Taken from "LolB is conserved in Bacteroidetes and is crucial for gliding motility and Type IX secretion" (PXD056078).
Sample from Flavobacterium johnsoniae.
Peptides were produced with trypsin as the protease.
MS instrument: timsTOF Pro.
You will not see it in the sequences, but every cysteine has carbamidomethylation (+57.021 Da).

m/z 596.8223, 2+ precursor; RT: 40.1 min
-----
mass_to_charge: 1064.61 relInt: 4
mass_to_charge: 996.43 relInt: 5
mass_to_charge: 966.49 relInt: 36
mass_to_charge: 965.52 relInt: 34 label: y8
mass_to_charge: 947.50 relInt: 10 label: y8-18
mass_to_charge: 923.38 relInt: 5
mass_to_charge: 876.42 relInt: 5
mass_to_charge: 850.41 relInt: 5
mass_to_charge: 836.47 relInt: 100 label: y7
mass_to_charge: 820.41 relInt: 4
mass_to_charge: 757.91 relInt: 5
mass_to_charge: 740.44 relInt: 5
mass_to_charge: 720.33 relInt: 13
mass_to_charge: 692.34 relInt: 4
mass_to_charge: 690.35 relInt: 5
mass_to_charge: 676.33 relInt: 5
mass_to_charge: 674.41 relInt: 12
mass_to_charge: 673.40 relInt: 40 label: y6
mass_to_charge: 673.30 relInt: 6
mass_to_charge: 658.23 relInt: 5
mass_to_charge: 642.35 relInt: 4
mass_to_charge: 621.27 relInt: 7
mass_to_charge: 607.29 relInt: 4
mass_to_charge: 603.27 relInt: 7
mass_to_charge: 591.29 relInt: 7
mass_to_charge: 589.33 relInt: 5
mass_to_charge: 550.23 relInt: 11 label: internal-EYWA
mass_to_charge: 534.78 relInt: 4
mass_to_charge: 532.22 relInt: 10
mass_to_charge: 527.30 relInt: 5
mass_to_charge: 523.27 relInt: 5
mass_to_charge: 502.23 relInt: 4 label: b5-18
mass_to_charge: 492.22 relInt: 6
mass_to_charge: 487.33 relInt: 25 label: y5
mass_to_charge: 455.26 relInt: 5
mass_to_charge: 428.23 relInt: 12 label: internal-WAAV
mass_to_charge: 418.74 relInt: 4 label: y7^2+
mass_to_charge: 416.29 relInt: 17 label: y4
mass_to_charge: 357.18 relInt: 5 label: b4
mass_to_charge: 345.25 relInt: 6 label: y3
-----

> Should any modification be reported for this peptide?
Nope.

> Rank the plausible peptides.
GAVEYWAAVVK (prob. 0.99)

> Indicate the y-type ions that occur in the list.
y3, y4, y5, y6, y7 and y8.

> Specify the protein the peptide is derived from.
Large ribosomal subunit protein uL16 (rplP, A5FMZ3), residues 90 to 100.

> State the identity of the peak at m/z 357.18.
Peak m/z 357.18 -> b4: the first 4 residues (GAVE), charge 1+.